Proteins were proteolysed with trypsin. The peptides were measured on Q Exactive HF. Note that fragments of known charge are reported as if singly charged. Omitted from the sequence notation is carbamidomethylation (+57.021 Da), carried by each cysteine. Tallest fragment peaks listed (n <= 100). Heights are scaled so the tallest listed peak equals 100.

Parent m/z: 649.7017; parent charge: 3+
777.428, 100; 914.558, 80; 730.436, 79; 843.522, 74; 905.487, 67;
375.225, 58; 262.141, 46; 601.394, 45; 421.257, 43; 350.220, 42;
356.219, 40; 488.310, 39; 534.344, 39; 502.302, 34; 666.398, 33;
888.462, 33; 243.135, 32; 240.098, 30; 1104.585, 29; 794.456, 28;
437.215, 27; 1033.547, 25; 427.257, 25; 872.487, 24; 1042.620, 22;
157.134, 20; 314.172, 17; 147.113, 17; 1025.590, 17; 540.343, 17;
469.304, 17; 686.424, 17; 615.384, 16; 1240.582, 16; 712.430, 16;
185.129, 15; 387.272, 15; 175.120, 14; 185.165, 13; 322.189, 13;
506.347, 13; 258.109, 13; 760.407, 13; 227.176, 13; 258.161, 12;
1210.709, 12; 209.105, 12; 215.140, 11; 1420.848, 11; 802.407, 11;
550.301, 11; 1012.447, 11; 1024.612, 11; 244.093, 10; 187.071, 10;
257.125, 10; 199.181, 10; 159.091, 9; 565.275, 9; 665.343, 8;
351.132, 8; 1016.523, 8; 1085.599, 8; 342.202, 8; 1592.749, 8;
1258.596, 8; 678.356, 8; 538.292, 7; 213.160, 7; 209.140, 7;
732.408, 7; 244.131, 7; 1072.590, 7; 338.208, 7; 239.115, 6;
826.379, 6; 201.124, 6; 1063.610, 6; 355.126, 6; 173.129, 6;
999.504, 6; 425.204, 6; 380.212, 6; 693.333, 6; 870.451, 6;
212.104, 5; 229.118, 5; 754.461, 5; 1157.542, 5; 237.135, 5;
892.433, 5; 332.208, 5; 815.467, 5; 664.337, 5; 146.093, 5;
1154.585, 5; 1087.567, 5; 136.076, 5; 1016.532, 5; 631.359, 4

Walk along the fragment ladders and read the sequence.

The precursor appears at m/z 649.7017 with charge 3+; its neutral mass is 1946.083 Da.

We read the y series from the C-terminus, starting from water plus a proton (19.018):
y1 147.113: +128.095 = K
y2 262.141: +115.028 = D
y3 375.225: +113.084 = L/I
y4 488.310: +113.085 = L/I
y5 601.394: +113.084 = L/I
y6 730.436: +129.042 = E
y7 843.522: +113.086 = L/I
y8 914.558: +71.036 = A
y9 1042.620: +128.062 = Q
From the last y ion to the intact peptide (MH+): 904.47 = a gap, not read here

b series (read from the N-terminus; start 1.007, a proton):
b2 213.160: +212.153 = a gap that could be L/I + V
b3 350.220: +137.060 = H
b4 421.257: +71.037 = A
b5 534.344: +113.087 = L/I
b7 777.428: +243.084 = a gap that could be D + Q, or E + N, or G + W
b8 905.487: +128.059 = Q
b9 1033.547: +128.060 = Q
b10 1104.585: +71.038 = A

Partial sequence: [gap 212.153]HAL[gap 243.084]QQALELLLDK. L stands for leucine or isoleucine, which have the same mass.

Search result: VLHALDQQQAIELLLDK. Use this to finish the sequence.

The gap of 212.153 is VL, calculated 212.152.
The gap of 243.084 is DQ, calculated 243.086.
The peptide's calculated mass is 1946.084 Da.

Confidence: 0.99
Matched peaks: 147.113 is y1 | 157.134 is internal AL-28 | 185.129 is internal AL | 185.165 is a2 | 199.181 is internal LL-28 | 201.124 is internal LD-28 | 209.105 is internal HA | 213.160 is b2 | 215.140 is internal IE-28 | 227.176 is internal LL | 229.118 is internal LD | 243.135 is internal IE | 244.093 is internal DQ | 244.131 is y2-18 | 257.125 is internal QQ | 262.141 is y2 | 314.172 is internal AIE | 322.189 is internal LHA | 332.208 is b3-18 | 338.208 is internal IEL-18 | 342.202 is internal LLD | 350.220 is b3 | 356.219 is internal IEL | 375.225 is y3 | 380.212 is b7-18^2 | 421.257 is b4 | 427.257 is internal AIEL | 437.215 is internal HALD | 469.304 is internal IELL | 488.310 is y4 | 506.347 is a5 | 534.344 is b5 | 601.394 is y5 | 631.359 is b6-18 | 665.343 is b12-17^2 | 712.430 is y6-18 | 730.436 is y6 | 760.407 is b7-17 | 777.428 is b7 | 843.522 is y7 | 888.462 is b8-17 | 905.487 is b8 | 914.558 is y8 | 1016.523 is b9-17 | 1024.612 is y9-18 | 1025.590 is y9-17 | 1033.547 is b9 | 1042.620 is y9 | 1087.567 is b10-17 | 1104.585 is b10